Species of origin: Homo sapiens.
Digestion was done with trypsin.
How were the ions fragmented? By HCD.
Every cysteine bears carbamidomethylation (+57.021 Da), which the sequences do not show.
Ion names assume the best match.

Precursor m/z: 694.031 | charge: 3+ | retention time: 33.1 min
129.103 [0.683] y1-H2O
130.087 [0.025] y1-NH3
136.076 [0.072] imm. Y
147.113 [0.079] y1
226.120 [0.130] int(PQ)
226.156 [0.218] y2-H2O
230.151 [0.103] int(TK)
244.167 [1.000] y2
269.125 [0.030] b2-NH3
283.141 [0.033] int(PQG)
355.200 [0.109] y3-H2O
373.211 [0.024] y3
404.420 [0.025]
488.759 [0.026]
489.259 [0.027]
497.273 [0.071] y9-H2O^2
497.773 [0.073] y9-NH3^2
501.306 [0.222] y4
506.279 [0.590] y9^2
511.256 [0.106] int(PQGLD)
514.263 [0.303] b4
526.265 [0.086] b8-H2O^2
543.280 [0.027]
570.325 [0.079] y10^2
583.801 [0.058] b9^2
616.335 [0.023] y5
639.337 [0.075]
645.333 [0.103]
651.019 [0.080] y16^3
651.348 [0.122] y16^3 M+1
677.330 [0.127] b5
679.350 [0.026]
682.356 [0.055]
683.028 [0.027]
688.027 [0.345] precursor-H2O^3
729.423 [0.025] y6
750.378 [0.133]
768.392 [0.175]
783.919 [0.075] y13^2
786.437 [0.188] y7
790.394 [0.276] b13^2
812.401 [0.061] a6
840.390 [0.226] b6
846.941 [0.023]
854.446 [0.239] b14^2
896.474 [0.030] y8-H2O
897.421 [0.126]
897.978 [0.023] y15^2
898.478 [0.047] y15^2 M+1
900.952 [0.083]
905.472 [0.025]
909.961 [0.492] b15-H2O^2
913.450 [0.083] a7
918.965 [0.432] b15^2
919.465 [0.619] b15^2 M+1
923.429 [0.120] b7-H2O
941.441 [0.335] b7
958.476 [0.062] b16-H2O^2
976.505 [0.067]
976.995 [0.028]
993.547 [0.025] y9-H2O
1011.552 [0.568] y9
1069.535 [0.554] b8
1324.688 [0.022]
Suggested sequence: ERLDYYTKPQGLDKEPK
Certainty: 0.99
Modified residues: none
Theoretical neutral mass: 2079.0637 Da
Explained intensity: 90%